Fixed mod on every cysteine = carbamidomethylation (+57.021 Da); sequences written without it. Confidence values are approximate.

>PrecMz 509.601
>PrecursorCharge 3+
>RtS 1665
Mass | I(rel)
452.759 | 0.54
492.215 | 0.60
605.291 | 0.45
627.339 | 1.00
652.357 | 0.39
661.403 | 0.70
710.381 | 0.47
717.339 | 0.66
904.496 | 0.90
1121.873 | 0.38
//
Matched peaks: 492.215 = b4, 605.291 = b5, 627.339 = y6, 710.381 = y7-H2O, 904.496 = y9-H2O
Rank 1: FSQEIPPTPGQPTK (weak)
Neutral mass: 1525.781 Da

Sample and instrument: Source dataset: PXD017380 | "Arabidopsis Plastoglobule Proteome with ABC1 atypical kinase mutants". The specimen is from Arabidopsis thaliana. Sample conditions: strain: Col-0; time: 2.5 weeks growth; medium: soil, 16 hour photoperiod. Enzyme: trypsin. The instrument in this experiment was Q Exactive.